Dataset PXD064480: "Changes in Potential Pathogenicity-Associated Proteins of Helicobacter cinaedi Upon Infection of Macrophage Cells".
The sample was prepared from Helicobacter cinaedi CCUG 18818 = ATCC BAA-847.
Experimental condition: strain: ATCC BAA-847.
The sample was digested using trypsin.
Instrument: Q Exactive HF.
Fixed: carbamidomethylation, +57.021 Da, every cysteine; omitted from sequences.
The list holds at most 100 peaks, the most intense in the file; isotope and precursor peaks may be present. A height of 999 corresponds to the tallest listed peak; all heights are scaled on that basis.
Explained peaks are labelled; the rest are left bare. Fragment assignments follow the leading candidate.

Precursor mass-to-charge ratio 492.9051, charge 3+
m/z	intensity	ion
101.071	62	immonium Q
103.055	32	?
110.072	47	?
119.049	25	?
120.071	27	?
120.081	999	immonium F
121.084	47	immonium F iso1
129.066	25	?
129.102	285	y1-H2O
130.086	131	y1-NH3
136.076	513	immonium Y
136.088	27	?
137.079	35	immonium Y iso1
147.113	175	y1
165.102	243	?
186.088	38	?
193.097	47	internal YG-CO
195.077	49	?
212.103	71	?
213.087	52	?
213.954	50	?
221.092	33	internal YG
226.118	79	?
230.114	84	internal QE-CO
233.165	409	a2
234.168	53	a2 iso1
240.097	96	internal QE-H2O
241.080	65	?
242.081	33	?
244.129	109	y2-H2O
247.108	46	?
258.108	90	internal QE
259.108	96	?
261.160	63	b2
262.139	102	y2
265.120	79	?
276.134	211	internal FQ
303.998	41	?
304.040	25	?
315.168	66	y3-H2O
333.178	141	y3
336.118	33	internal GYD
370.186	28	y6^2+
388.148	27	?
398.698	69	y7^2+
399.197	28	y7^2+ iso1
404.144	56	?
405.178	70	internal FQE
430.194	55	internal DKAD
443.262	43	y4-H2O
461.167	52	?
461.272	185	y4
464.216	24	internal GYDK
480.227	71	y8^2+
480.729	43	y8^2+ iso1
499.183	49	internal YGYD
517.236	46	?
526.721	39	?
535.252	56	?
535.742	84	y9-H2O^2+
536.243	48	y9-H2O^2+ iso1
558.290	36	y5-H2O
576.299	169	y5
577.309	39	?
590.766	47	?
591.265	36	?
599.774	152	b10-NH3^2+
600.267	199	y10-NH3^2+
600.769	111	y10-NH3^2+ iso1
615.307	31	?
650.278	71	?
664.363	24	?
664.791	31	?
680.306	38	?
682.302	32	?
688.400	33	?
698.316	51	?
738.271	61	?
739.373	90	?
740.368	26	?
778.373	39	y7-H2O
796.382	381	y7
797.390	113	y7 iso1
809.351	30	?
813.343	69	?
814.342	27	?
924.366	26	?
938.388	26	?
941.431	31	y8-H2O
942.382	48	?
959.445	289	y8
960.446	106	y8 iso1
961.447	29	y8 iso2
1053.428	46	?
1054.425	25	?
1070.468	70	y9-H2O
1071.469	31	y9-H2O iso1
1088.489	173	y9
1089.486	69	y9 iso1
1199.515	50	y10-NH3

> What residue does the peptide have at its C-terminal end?
Lysine (K).

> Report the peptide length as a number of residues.
12 residues long.

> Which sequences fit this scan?
- IFQEYGYDKADK 0.99

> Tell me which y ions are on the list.
y1, y2, y3, y4, y5, y6, y7, y8 and y9.

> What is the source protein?
Molybdate ABC transporter, periplasmic molybdate-binding protein (modA, A0AAI8MMB2), residues 242 to 253.